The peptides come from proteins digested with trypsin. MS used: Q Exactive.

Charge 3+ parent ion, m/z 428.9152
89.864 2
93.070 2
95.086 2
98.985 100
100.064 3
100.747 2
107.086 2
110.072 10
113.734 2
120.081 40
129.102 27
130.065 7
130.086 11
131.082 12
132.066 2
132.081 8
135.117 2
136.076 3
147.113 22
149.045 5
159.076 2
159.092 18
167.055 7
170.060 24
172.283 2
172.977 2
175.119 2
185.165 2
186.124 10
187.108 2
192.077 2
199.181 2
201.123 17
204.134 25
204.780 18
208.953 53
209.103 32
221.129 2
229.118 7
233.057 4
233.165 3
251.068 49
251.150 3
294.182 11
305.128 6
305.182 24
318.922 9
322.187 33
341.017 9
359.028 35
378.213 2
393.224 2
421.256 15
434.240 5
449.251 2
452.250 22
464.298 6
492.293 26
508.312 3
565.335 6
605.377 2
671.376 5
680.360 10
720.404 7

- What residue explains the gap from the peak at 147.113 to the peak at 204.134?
  They sit 57.021 apart, and that matches glycine (G) (residue mass 57.021).

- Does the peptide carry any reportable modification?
  None to report.

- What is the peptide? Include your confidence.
  AHIVAIDIFTGK, very high

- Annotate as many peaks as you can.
  110.072 (immonium H), 120.081 (immonium F), 129.102 (y1-H2O), 130.086 (y1-NH3), 147.113 (y1), 186.124 (y2-H2O), 187.108 (y2-NH3), 204.134 (y2), 209.103 (b2), 305.182 (y3), 322.187 (b3), 421.256 (b4), 434.240 (y4-H2O), 452.250 (y4), 464.298 (a5), 492.293 (b5), 565.335 (y5), 605.377 (b6), 680.360 (y6), 720.404 (b7)